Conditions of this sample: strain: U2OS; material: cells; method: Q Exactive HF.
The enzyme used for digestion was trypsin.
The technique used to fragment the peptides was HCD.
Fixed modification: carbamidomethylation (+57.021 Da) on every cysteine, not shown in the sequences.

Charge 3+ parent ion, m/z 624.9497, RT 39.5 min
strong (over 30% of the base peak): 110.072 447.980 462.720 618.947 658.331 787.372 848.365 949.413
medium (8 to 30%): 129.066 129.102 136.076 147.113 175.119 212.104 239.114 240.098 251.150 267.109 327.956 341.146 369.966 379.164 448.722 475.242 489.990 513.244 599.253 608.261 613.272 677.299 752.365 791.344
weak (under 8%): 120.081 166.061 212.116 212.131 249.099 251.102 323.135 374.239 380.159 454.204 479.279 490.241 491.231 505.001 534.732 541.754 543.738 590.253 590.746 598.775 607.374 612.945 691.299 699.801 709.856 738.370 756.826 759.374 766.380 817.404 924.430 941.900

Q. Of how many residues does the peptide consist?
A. Its length is 15 residues.

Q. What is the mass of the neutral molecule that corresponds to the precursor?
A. 1871.827 Da, which is the difference m/z − 1.00728 multiplied by 3.

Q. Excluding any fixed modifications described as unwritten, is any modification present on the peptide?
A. No modification to report.

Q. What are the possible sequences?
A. RWLSDEHTGNSDNWR (confident)

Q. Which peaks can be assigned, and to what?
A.
110.07  immonium H
175.12  y1
239.11  HT internal
249.10  EH-H2O internal
267.11  EH internal
454.20  b7-NH3++
462.72  b7++
475.24  y3
513.24  b8++
534.73  y9-H2O++
541.75  b9++
543.74  y9++
598.78  b10++
599.25  y10-H2O++
608.26  y10++
618.95  precursor-H2O+++
658.33  b5
677.30  y5
691.30  b12-NH3++
699.80  b12++
756.83  b13++
759.37  a6
787.37  b6
791.34  y6
848.37  y7
924.43  b7
949.41  y8

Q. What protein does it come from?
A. Terminal uridylyltransferase 7 (TUT7, Q5VYS8), residues 100 to 114.

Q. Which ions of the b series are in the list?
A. b5, b6, b7, b8, b9, b10, b12 and b13.

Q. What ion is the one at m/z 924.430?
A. Ion b7 is the peak at m/z 924.430: the first 7 residues (RWLSDEH), charge 1+.